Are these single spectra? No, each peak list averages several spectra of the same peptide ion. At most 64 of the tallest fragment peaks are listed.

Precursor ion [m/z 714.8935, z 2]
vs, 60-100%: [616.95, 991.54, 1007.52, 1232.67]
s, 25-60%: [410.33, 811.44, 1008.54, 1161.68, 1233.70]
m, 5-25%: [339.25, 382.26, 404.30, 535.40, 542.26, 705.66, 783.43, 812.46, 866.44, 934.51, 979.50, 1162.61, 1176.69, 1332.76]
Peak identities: 1232.67 y12, 616.95 y12^2, 991.54 y9, 1161.68 y11, 1233.70 y12 isotope, 410.33 a5, 535.40 y5, 1162.61 y11 isotope, 934.51 y8, 382.26 b8^2, 705.66 precursor-H2O^2, 866.44 a9
Peptide matches:
  PVAGLGMHML[Label:13C(6)]PATK (prob. 0.90)
Modifications: a heavy SILAC label on L10
Molecular formula: C57[13C]6H107N17O16S2
Intensity explained: 64%
Source protein: UTP--glucose-1-phosphate uridylyltransferase (galF, P0AAB6)
Position in protein: 9-22
Species: Escherichia coli
Order not fixed by the main ion series: P1-V2, G4-L5, M7-H8, L10-K14

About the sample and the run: The sample originates from Escherichia coli. Fragmentation: HCD. Fragments were measured at unit resolution, so match them within 0.5 m/z.